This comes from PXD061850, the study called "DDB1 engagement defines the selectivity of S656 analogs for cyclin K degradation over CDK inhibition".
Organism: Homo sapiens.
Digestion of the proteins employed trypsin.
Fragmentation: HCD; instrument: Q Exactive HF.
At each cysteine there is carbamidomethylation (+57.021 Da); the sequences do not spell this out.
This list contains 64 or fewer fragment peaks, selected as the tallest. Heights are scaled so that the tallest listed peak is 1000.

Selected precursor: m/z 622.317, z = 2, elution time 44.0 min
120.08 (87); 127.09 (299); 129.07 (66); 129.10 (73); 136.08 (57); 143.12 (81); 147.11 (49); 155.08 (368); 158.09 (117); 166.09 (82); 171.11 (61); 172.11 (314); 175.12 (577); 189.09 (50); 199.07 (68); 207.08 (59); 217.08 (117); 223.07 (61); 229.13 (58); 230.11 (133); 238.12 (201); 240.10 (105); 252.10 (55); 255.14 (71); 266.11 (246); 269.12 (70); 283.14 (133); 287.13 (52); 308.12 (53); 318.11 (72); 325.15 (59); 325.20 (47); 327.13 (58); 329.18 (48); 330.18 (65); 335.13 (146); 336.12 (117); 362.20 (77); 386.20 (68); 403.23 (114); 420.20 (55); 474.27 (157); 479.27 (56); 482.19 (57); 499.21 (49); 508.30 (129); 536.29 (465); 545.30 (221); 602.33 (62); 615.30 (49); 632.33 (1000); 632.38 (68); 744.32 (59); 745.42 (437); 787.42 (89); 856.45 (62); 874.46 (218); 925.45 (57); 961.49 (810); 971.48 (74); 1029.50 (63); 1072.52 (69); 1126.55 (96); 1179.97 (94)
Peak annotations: a1 = 127.09, internal-AV-28 = 143.12, b1 = 155.08, y1-17 = 158.09, internal-AV = 171.11, y1 = 175.12, internal-SE-28 = 189.09, internal-SE-18 = 199.07, internal-SE = 217.08, internal-SAA = 230.11, a2 = 255.14, b2-17 = 266.11, b2 = 283.14, y2-17 = 287.13, internal-SAAV = 329.18, y3-17 = 386.20, y3 = 403.23, y4 = 474.27, b4-17 = 482.19, b4 = 499.21, y5 = 545.30, y6-17 = 615.30, y6 = 632.33, y7 = 745.42, y8-18 = 856.45, y8 = 874.46, y9 = 961.49, y10-17 = 1072.52
Assignment: (+26.02)-QQSEISAAVER
Confidence: 0.90
Mods: an acetaldehyde adduct on the N-terminus
Bonds covered: 9 of 10
From protein: Protein PRRC2C (PRRC2C, Q9Y520)
Residues: 451-461
Measured neutral mass: 1242.619 Da
Residues the ladder does not order: V9-E10